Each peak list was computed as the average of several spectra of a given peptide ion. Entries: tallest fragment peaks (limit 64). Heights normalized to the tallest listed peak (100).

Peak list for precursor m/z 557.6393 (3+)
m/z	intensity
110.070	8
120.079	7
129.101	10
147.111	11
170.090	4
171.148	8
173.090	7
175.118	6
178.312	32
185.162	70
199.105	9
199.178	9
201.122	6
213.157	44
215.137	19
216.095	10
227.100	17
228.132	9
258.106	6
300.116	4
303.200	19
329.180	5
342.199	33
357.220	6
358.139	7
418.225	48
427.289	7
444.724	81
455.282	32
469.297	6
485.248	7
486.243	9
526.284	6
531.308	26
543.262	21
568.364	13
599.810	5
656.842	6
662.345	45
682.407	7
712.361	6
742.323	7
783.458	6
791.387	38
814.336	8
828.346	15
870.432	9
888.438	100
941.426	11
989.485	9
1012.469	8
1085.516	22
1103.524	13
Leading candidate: VLELINTPEMLN[Deamidated]GVK (almost certain, 99%)
Modifications: deamidation on N12
Formula: C74H127N17O24S
Calculated monoisotopic mass: 1669.8961 Da
Share of listed intensity explained: 79%
Organism: Escherichia coli
Order not fixed by the main ion series: V1-L2, G13-V14
Assignments: y8 (888.438); y8++ (444.724); a2 (185.162); y4 (418.225); y6 (662.345); b2 (213.157); y7 (791.387); b3 (342.199); b4 (455.282); y5 (531.308); y10-H2O (1085.516); y10-H2O++ (543.262); y3 (303.200); internal-PE (227.100); y10 (1103.524); b5 (568.364); y1 (147.111); y1-H2O (129.101); internal-NT (216.095); y9-H2O++ (486.243); internal-TP (199.105); internal-IN (228.132); y8-H2O (870.432); y9 (989.485); a4 (427.289); internal-PEM (358.139); b6 (682.407); y12-NH3++ (656.842); b7 (783.458); internal-LELI (469.297); internal-INT (329.180)

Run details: Species: Escherichia coli. Fragmentation used: HCD.